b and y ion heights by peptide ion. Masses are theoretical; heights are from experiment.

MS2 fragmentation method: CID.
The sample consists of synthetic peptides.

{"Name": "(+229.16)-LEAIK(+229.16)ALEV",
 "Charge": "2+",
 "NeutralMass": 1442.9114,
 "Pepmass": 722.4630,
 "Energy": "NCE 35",
 "peakList": {"343.254": [900, "b1"], "472.297": [1200, "b2"], "507.342": [1300, "b5++"], "542.860": [2400, "b6++"], "543.334": [2200, "b3"], "599.402": [3201, "b7++"], "656.418": [700, "b4"], "663.924": [10000, "b8++"], "788.508": [800, "y5"], "901.592": [400, "y6"], "972.629": [1000, "y7"], "1084.713": [200, "b6"], "1101.672": [800, "y8"]}}

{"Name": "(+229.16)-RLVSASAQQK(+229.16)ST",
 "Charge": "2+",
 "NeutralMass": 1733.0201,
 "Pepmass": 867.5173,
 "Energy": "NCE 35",
 "peakList": {"386.271": [1600, "b1"], "499.355": [400, "b2"], "564.355": [1600, "y3"], "598.424": [1000, "b3"], "674.885": [400, "y11++"], "685.456": [800, "b4"], "692.414": [1801, "y4"], "756.493": [1600, "b5"], "764.472": [5801, "b10++"], "807.988": [10000, "b11++"], "820.473": [1200, "y5"], "843.525": [1801, "b6"], "891.510": [1200, "y6"], "914.562": [1000, "b7"], "978.542": [1801, "y7"], "1042.621": [1400, "b8"], "1049.579": [1600, "y8"], "1136.611": [3000, "y9"], "1170.679": [2000, "b9"], "1235.679": [1600, "y10"], "1348.763": [3000, "y11"]}}

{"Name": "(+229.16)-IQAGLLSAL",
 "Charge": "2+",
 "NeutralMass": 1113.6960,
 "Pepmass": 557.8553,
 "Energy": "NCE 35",
 "peakList": {"203.139": [1111, "y2"], "290.171": [3334, "y3"], "403.255": [3334, "y4"], "471.313": [1111, "b2"], "542.350": [1111, "b3"], "712.456": [5555, "b5"], "825.540": [10000, "b6"], "912.572": [4445, "b7"]}}

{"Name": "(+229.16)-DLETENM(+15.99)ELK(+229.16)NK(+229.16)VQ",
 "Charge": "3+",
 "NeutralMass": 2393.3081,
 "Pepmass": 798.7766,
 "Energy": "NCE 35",
 "peakList": {"345.197": [2000, "b1"], "587.324": [2000, "b3"], "594.397": [4000, "y6++"], "717.446": [10000, "y4"], "817.414": [2000, "b5"], "839.442": [2000, "b10++"], "904.503": [4000, "y11++"], "1025.566": [2000, "y13++"], "1078.492": [2000, "b7"]}}